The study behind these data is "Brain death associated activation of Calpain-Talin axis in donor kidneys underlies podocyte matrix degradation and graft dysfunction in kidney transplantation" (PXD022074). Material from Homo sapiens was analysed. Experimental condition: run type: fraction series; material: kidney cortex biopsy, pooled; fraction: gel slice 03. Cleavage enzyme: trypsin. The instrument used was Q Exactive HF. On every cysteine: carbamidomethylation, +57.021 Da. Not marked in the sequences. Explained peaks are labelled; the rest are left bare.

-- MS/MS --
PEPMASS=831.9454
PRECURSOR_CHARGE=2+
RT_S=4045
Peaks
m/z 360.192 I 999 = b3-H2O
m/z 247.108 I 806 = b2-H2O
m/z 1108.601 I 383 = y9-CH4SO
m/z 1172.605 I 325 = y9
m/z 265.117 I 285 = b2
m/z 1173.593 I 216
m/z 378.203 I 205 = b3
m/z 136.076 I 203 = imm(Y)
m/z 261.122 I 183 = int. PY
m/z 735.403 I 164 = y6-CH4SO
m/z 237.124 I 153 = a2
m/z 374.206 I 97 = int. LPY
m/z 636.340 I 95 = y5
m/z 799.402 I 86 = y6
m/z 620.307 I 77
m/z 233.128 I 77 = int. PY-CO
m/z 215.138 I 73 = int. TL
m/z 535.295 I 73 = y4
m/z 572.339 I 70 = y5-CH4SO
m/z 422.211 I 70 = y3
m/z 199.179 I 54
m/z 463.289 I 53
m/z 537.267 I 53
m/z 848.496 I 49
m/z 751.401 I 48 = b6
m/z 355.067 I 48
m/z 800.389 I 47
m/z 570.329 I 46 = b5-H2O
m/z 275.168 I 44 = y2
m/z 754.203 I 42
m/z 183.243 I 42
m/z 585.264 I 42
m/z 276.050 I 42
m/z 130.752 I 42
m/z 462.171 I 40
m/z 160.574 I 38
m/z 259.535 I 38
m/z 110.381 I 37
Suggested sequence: YTLLPYLYTLM(+15.99)QK (prob. 0.99)
Elemental formula: C80H123N15O21S
Calculated monoisotopic mass: 1661.8739 Da
Precursor mass error: +1.4 ppm
Share of listed intensity explained: 82%
Cleavages seen: 9 of 12
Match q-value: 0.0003
From protein: Maltase-glucoamylase (MGAM, O43451)
Order not fixed by the main ion series: Y1-T2, P5-Y6, Q12-K13